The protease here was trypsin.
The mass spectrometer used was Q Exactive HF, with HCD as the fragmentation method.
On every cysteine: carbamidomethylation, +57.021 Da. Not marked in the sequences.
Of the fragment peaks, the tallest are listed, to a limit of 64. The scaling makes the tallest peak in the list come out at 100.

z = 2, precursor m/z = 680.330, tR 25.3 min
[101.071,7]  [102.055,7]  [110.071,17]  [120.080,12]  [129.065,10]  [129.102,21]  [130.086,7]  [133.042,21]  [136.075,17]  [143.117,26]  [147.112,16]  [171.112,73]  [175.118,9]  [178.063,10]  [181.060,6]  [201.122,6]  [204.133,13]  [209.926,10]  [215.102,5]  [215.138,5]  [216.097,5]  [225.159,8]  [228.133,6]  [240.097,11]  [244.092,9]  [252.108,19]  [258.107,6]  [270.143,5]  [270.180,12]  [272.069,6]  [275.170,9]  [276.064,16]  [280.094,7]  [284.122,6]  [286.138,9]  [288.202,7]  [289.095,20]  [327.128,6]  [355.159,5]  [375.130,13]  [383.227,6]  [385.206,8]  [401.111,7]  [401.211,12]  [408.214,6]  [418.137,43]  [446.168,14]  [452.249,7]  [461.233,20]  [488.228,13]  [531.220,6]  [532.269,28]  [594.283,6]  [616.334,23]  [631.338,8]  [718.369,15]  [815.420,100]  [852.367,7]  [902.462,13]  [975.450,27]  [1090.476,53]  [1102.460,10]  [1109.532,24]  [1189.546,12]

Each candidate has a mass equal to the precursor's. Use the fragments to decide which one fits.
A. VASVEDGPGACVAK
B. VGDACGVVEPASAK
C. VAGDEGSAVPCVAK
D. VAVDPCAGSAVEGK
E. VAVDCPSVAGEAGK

Pick E, VAVDCPSVAGEAGK. Count of matched b and y ions: 3 for A, 1 for B, 4 for C, 10 for D and 16 for E.

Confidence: 99%
Peak identities: y1 147.112 | y2 204.133 | y3 275.170 | y5 461.233 | y6 532.269 | y7 631.338 | y8 718.369 | y9 815.420 | y9^2+ 408.214 | y10 975.450 | y10^2+ 488.228 | y11 1090.476 | y12 1189.546 | b2 171.112 | b3 270.180 | b4 385.206 | y1-H2O 129.102 | y1-NH3 130.086 | a2 143.117 | internal-AG-CO 101.071 | internal-AG 129.065 | internal-VD 215.102 | internal-VAG 228.133 | internal-AGE-H2O 240.097 | internal-AGE 258.107 | internal-DC 276.064 | internal-AVD 286.138 | internal-VDC 375.130 | internal-AVDC 446.168 | Imm-E 102.055 | Imm-C(cam) 133.042